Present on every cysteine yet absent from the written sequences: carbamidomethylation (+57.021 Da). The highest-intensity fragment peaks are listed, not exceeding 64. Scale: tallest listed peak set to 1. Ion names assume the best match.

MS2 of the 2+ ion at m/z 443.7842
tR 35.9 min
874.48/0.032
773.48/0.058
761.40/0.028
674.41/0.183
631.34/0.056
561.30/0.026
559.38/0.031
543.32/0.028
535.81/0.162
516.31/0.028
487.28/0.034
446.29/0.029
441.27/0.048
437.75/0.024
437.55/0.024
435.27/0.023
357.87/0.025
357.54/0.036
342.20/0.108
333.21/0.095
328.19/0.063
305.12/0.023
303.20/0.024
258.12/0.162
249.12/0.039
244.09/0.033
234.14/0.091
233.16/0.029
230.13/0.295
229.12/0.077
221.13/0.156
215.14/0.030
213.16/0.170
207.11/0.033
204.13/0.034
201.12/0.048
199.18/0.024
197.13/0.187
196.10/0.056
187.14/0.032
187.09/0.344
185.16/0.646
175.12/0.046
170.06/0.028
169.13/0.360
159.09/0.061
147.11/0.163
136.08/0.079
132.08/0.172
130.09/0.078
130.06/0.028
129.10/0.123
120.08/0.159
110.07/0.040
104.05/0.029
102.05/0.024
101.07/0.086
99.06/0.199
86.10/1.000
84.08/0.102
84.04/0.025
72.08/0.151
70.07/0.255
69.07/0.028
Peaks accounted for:
| m/z | ion |
|---|---|
| 147.11 | y1 +K |
| 234.14 | y2 +S |
| 333.21 | y3 +V |
| 559.38 | y5 +LI |
| 674.41 | y6 +D |
| 773.48 | y7 +V |
| 213.16 | b2 +IV |
| 328.19 | b3 +D |
| 441.27 | b4 +L |
| 129.10 | y1-H2O |
| 130.09 | y1-NH3 |
| 215.14 | y4-NH3++ |
| 185.16 | a2 |
| 435.27 | precursor-NH3++ |
| 201.12 | DL-CO internal |
| 229.12 | DL internal |
| 342.20 | DLI internal |
| 72.08 | Imm-V |
| 84.08 | Imm-K-NH3 |
| 86.10 | Imm-L/I |
Proposed peptides:
  IVDLIVSK 0.99
Modified residues: none; Theoretical neutral mass: 885.5535 Da; Error: +0.4 ppm; Cleavages seen: 7 of 7; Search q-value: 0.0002; Observed mass: 885.554 Da

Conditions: Taxonomy: Psylliodes chrysocephalus. Recorded for this sample: material: whole body, adult females (pool of 4). The proteins had been digested by trypsin. Instrument: Q Exactive, HCD.